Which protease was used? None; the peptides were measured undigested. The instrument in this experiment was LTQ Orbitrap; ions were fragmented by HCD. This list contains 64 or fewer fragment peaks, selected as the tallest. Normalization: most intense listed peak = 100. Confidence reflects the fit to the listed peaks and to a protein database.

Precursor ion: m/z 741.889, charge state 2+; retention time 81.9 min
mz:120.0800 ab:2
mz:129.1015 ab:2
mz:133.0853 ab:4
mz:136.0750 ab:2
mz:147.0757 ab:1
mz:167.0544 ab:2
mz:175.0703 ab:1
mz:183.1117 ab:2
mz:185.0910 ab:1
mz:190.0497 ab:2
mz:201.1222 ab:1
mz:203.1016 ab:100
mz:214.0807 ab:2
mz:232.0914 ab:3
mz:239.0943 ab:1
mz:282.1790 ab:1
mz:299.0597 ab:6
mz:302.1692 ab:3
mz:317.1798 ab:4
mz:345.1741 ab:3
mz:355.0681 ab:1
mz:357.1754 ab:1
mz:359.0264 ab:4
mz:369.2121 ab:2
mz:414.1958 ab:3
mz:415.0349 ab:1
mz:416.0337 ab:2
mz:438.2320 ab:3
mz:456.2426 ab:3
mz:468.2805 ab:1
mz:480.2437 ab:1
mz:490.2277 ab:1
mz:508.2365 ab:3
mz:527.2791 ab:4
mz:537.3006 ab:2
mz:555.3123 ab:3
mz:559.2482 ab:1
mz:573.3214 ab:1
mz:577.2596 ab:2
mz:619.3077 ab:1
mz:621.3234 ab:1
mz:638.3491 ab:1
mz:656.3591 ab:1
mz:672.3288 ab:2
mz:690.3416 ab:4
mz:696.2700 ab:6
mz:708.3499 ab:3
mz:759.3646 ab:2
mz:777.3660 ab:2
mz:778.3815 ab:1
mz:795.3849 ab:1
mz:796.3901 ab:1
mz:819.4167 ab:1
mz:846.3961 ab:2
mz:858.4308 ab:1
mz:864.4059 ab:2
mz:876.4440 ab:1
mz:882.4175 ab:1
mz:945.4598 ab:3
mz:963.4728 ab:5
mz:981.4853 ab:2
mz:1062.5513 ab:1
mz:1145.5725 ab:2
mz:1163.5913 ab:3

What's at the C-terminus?
That is serine (S).

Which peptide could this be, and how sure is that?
{"SSGLYSLSSVVTVPS": "very strong, 99%"}

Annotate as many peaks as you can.
203.1016 [y2], 302.1692 [y3], 175.0703 [b2], 232.0914 [b3], 345.1741 [b4], 508.2365 [b5], 708.3499 [b7], 795.3849 [b8], 882.4175 [b9], 981.4853 [b10], 185.0910 [y2-H2O], 214.0807 [b3-H2O], 490.2277 [b5-H2O], 577.2596 [b6-H2O], 690.3416 [b7-H2O], 777.3660 [b8-H2O], 864.4059 [b9-H2O], 963.4728 [b10-H2O], 1062.5513 [b11-H2O], 1163.5913 [b12-H2O], 147.0757 [a2], 317.1798 [a4], 480.2437 [a5], 183.1117 [internal SL-H2O], 201.1222 [internal SL], 136.0750 [imm(Y)], 778.3815 [b8-H2O iso1]